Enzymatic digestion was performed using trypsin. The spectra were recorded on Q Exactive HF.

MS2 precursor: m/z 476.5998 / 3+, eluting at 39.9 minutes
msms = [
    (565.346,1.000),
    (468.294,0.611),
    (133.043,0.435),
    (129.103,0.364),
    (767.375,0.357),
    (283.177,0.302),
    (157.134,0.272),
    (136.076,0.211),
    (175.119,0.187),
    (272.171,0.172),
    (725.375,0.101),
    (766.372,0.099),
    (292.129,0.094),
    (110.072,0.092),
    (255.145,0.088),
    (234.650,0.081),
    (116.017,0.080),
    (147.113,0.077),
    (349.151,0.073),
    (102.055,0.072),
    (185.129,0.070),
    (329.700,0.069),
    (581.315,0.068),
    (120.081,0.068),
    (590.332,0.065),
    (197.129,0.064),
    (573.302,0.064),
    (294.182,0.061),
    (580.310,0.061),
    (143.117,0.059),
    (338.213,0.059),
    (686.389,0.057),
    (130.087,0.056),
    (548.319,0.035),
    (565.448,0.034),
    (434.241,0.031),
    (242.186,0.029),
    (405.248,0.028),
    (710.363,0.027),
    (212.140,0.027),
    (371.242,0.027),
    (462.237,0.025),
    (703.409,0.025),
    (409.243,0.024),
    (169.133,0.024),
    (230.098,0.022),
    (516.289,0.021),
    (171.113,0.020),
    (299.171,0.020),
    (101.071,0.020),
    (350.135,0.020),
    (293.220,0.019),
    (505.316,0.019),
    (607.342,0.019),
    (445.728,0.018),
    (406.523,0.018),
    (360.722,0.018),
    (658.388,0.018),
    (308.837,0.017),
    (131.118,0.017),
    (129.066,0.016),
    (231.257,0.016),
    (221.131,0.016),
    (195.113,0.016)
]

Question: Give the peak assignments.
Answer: y_1 at 175.119 | y_2 at 272.171 | y_3 at 371.242 | y_4 at 468.294 | y_4(2+) at 234.650 | y_5 at 565.346 | y_5(2+) at 283.177 | y_6 at 725.375 | b_2 at 242.186 | b_3 at 405.248 | b_5 at 590.332 | b_6 at 703.409 | y_2-NH3 at 255.145 | y_5-NH3 at 548.319 | b_4-NH3 at 516.289 | b_5-NH3 at 573.302 | b_6-NH3 at 686.389 | internal-GL-CO at 143.117 | internal-PV-CO at 169.133 | internal-GL at 171.113 | internal-PP at 195.113 | internal-PV at 197.129 | internal-YQ at 292.129 | internal-PPV at 294.182 | internal-QGL at 299.171 | internal-YQG at 349.151 | internal-YQGL at 462.237 | Q immonium at 101.071 | C(cam) immonium at 133.043 | Y immonium at 136.076

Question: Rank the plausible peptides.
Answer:
1) LKYQGLC[Carbamidomethyl]PPVPR: 98%

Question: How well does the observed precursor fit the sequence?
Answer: +1.5 ppm, based on a calculated m/z of 476.5991.

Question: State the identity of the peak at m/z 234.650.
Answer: The ion y_4(2+) accounts for m/z 234.650: the last 4 residues (PVPR), charge 2+.

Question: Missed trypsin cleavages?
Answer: 1 missed: after K2.